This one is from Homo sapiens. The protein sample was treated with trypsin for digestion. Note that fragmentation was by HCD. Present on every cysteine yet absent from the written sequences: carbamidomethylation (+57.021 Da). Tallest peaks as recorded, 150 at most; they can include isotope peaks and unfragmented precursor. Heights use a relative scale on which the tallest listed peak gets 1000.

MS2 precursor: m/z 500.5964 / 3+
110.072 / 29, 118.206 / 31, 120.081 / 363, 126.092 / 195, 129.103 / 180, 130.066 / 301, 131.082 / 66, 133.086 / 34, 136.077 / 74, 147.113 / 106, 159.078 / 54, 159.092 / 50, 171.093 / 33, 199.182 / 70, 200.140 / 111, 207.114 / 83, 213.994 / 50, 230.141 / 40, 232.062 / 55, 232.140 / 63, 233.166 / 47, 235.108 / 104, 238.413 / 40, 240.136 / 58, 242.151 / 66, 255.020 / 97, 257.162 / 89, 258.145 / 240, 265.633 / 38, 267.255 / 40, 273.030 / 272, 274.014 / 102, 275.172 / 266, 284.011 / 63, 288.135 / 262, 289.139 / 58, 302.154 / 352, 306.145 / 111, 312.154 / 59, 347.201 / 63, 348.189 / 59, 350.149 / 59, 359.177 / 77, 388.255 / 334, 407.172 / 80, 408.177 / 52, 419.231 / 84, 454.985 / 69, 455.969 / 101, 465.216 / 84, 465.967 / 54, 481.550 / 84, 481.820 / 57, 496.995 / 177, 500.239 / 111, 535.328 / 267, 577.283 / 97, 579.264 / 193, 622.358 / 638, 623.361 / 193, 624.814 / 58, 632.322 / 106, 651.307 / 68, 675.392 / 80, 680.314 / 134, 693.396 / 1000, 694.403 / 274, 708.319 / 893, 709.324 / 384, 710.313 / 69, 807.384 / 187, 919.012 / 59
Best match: (ac)-MKYWGVASFLQK [almost certain, 99%]
Modified residues: acetylation on the N-terminus | Elemental formula: C72H106N16O17S | Precursor error: +2.1 ppm | Bond coverage: 9 of 11 | Protein: Retinol-binding protein 4 (RBP4, P02753) | Location: 106-117 | Species: Homo sapiens | Measured neutral mass: 1498.767 Da | Stretches of unproven order: M1-K2, W4-G5
Ions assigned:
120.081	imm F
129.103	y1-H2O
131.082	AS-CO internal
136.077	imm Y
147.113	y1
159.078	AS internal
159.092	imm W
207.114	SF-CO internal
235.108	SF internal
242.151	LQ internal
257.162	y2-H2O
258.145	y2-NH3
275.172	y2
288.135	ASF-H2O internal
289.139	ASF-H2O internal 13C
302.154	b2
306.145	ASF internal
347.201	y6²⁺
348.189	SFL internal
350.149	YW internal
388.255	y3
407.172	YWG internal
419.231	ASFL internal
465.216	b3
535.328	y4
622.358	y5
623.361	y5 13C
675.392	y6-H2O
693.396	y6
694.403	y6 13C
708.319	b5
709.324	b5 13C
807.384	b6